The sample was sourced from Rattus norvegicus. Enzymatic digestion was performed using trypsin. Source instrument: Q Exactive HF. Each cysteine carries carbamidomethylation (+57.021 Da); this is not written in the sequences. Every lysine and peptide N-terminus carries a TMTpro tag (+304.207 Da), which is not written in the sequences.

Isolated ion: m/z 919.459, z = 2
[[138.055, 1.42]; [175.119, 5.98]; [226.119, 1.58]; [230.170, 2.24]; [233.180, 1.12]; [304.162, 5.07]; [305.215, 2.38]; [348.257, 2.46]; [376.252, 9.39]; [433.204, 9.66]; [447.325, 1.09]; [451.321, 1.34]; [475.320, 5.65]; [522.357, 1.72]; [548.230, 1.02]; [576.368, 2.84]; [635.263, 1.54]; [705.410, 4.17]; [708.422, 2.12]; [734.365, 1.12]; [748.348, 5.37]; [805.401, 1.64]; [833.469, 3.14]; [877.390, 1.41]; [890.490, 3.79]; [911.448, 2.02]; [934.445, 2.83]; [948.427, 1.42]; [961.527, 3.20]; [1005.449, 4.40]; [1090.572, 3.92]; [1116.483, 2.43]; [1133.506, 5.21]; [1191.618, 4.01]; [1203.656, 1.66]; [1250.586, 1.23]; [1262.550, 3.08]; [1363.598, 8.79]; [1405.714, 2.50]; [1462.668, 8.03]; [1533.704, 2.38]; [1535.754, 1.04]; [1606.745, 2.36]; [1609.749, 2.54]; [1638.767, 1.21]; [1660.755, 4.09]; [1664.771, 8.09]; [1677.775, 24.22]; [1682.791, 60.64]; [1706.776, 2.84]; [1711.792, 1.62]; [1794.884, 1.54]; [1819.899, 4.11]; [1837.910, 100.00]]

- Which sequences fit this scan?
  AVTEQGAELSN(deam)EER
P(correct): 99%
Next best: none

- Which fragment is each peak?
  175.119,y1
304.162,y2
305.215,intact tag
348.257,a1
376.252,b1
433.204,y3
447.325,a2
475.320,b2
548.230,y4
576.368,b3
635.263,y5
705.410,b4
748.348,y6
833.469,b5
877.390,y7
890.490,b6
948.427,y8
961.527,b7
1005.449,y9
1090.572,b8
1116.483,y10-NH3
1133.506,y10
1203.656,b9
1262.550,y11
1363.598,y12
1405.714,b11
1462.668,y13
1837.910,parent